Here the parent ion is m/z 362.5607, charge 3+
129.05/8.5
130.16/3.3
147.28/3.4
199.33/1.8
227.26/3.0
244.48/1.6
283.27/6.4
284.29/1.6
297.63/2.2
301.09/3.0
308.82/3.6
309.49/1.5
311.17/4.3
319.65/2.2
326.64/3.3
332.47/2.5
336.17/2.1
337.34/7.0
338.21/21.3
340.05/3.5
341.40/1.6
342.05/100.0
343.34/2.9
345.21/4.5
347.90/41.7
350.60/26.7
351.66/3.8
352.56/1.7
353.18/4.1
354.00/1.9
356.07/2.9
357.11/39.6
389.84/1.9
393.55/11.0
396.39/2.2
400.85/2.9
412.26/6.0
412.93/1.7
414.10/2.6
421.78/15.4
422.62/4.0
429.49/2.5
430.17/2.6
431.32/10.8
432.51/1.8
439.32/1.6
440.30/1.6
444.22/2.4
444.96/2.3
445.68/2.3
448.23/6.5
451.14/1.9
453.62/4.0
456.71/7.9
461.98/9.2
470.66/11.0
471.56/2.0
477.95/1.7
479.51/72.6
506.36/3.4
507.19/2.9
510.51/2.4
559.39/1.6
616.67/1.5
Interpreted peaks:
  129.05 y1-H2O
  147.28 y1
  421.78 y7++
  431.32 y4
  432.51 y4 iso1
  470.66 b8++ or y8-H2O++
  479.51 y8++
Top candidate: KDLLK(+57.02)ANVK (more likely than not) or KD(+57.02)LLKANVK (less likely)
The doubt is over which residue is modified.
Source protein: Malate dehydrogenase, cytoplasmic (Mdh1, P14152)
Species: Mus musculus
Observed mass: 1084.660 Da

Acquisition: Sample source (organism): Mus musculus. Proteins were proteolysed with trypsin. Run on LTQ Orbitrap Elite, fragmented with CID. The fragment scans are low resolution (about ±0.5 m/z).